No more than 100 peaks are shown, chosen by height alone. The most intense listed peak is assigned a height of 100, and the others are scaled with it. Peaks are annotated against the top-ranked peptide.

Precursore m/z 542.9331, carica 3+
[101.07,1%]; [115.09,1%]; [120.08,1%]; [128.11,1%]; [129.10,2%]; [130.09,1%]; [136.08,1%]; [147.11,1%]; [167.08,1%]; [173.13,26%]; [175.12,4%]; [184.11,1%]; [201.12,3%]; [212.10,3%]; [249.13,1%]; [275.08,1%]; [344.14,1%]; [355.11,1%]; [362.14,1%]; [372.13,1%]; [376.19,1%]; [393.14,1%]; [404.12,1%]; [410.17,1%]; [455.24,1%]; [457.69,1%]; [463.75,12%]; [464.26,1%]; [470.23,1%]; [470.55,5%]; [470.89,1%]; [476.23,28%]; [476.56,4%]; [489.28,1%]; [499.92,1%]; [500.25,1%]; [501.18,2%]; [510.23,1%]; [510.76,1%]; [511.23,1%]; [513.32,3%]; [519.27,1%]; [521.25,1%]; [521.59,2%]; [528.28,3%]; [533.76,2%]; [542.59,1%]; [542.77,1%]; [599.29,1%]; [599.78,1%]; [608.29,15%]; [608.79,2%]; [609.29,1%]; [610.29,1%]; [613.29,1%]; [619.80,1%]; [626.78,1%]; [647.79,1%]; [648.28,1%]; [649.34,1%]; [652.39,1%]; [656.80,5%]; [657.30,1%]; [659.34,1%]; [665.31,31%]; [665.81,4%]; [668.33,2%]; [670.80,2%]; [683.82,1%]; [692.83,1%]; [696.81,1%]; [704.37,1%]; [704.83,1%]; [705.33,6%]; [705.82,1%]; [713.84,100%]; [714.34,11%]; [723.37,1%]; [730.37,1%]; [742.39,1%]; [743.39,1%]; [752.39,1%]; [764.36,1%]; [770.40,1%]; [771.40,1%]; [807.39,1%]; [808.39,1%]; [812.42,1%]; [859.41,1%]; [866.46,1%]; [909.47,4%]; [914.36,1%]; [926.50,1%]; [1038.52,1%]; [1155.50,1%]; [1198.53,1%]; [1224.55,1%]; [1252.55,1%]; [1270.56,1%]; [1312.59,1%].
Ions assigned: 101.07 = Q immonium | 173.13 = a2 | 175.12 = y1 | 184.11 = internal-PN-CO | 201.12 = b2 | 212.10 = internal-PN | 275.08 = internal-NC(cam) | 372.13 = internal-PNC(cam) | 404.12 = internal-NC(cam)E | 455.24 = y7-NH3²⁺ | 463.75 = y7²⁺ | 464.26 = y7²⁺ isotope | 476.23 = y11³⁺ | 476.56 = y11³⁺ isotope | 501.18 = internal-PNC(cam)E | 513.32 = y4 | 519.27 = y8-H2O²⁺ | 528.28 = y8²⁺ | 599.29 = y9-H2O²⁺ | 599.78 = y9-NH3²⁺ | 608.29 = y9²⁺ | 608.79 = y9²⁺ isotope | 609.29 = y9²⁺ 2nd isotope | 652.39 = y5-NH3 | 656.80 = y10-NH3²⁺ | 657.30 = y10-NH3²⁺ isotope | 665.31 = y10²⁺ | 665.81 = y10²⁺ isotope | 704.83 = y11-H2O²⁺ | 705.33 = y11-NH3²⁺ | 705.82 = y11-NH3²⁺ isotope | 713.84 = y11²⁺ | 714.34 = y11²⁺ isotope | 752.39 = internal-PC(cam)RPIQ | 812.42 = y6-NH3 | 909.47 = y7-NH3 | 926.50 = y7 | 1038.52 = y8-NH3 | 1312.59 = y10-NH3
Leading candidate: TVPNC(cam)EPC(cam)RPIQR
Confidence: 99%
Mods: carbamidomethylation on C5 and carbamidomethylation on C8
Calculated mass: 1625.7766 Da
Backbone bonds with an ion: 7 of 12
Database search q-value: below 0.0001
Precursor neutral mass: 1625.777 Da

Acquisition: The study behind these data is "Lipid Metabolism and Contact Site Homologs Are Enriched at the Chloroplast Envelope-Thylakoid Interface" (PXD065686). Sample organism: Lathyrus oleraceus. Conditions of this sample: material: chloroplast membrane fraction; extract: sucrose gradient membrane fraction, in-gel tryptic digest. The proteins underwent trypsin digestion. Instrument = Orbitrap Eclipse.